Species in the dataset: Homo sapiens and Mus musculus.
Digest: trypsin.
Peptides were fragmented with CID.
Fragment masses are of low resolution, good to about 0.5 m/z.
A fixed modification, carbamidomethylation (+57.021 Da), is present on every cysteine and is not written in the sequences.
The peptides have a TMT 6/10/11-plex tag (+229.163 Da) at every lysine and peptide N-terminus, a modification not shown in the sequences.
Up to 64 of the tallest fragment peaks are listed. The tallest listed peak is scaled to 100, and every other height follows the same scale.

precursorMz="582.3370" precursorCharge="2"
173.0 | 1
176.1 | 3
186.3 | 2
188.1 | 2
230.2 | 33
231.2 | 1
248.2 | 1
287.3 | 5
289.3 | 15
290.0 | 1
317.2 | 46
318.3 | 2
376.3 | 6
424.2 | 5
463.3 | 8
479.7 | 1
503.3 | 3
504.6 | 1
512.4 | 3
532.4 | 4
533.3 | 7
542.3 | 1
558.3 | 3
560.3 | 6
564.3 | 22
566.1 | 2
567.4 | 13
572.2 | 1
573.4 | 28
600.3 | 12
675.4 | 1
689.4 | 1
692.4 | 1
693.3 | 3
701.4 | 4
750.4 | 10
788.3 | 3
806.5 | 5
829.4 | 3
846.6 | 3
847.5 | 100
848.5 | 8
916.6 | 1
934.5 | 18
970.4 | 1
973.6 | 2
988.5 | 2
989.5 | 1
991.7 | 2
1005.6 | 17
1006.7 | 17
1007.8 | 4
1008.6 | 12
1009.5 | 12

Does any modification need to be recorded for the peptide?
None.

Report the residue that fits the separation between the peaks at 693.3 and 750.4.
The residue mass of glycine (G) is 57.0, which matches the gap of 57.1.

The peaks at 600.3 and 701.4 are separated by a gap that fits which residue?
It works out to 101.1, which fits threonine (T) (residue mass 101.0).

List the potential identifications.
SPGETSK (firm, 99%)

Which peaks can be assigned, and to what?
847.5 = y6; 317.2 = b1; 573.4 = precursor-H2O(2+); 564.3 = y3; 289.3 = a1; 600.3 = b4; 750.4 = y5; 848.5 = y6+i; 463.3 = y2; 376.3 = y1; 424.2 = y6(2+); 701.4 = b5; 693.3 = y4; 829.4 = y6-H2O; 788.3 = b6

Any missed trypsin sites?
No site was missed.

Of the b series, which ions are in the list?
b1, b4, b5 and b6.

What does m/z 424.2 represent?
The ion observed at m/z 424.2 is y6(2+). It represents the last 6 residues (PGETSK), charge 2+.